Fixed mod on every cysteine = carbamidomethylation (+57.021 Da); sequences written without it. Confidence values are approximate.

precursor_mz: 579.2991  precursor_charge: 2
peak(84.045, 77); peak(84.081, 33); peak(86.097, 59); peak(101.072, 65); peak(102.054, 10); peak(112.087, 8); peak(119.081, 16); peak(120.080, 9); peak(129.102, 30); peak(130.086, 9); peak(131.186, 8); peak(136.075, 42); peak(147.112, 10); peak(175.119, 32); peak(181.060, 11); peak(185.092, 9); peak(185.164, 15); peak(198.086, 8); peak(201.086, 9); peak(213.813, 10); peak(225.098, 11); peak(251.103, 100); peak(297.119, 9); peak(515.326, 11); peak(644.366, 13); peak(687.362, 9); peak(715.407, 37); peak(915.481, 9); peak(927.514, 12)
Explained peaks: y1 +R 175.119; y4 +QVL 515.326; y5 +E 644.366; y6 +A 715.407; y8 +AE 915.481; b2-H2O 225.098; b3-NH3 297.119; a1 101.072; immonium E-H2O 84.045; immonium L/I 86.097; immonium E 102.054; immonium R-NH3 112.087
Sequence: QNAEAEQVLR 0.99
PTMs: none
Chemical formula: C47H80N16O18
Backbone bonds with an ion: 5 of 9
Precursor neutral mass: 1156.584 Da
Stretches of unproven order: Q1-N2, A3-E4, Q7-L9

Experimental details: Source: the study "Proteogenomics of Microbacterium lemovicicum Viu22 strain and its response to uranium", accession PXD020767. The sample was sourced from Microbacterium sp. LEw-1055. Sample conditions: strain: Viu22. Protease: trypsin. Which instrument? Q Exactive HF.